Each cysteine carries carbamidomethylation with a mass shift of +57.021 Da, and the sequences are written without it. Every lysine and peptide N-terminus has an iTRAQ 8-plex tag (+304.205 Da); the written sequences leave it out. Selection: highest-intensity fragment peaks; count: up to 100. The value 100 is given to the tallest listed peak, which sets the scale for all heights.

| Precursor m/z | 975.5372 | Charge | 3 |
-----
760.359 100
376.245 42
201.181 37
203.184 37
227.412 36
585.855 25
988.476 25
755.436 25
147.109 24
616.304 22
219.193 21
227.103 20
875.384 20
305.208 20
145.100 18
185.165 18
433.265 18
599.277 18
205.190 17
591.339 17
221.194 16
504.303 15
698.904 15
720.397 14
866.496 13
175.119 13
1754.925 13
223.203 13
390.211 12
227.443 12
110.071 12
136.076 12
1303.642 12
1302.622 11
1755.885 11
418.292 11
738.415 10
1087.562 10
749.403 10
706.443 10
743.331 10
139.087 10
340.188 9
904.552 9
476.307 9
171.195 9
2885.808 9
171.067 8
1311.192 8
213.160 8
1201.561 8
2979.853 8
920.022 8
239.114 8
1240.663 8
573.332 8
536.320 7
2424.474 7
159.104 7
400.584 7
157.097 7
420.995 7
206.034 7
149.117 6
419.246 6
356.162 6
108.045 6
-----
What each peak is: y(1) +R at 175.12, y(3) +NT at 390.21, y(5) +PE at 616.30, y(7) +GS at 760.36, y(8) +D at 875.38, y(9) +L at 988.48, y(11) +NV at 1201.56, y(12) +T at 1302.62, y(16) at 1754.93, b(1) +A at 376.25, b(2) +G at 433.27, b(3) +A at 504.30, b(4) +S at 591.34, b(5) +F at 738.42, b(6) 2+ +K at 585.86, b(8) 2+ +PE at 698.90, b(9) 2+ +L at 755.44, y(5)-NH3 at 599.28, y(7)-NH3 at 743.33, b(4)-H2O at 573.33, b(5)-H2O at 720.40, a(3) at 476.31, int VL-CO at 185.17, int VL at 213.16, int PE at 227.10, int PEL at 340.19
Top hit: AGASFKPELLTNVLDGSPENTR [99%]
Chemical formula: C114[13C]14H210N34[15N]2O41 | Precursor error: +1.1 ppm | Explained intensity: 50% | Bond coverage: 16 of 21

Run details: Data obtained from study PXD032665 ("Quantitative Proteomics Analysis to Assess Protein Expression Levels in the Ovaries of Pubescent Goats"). The sample originates from Capra hircus. Digestion of the proteins employed trypsin. The data come from Q Exactive HF.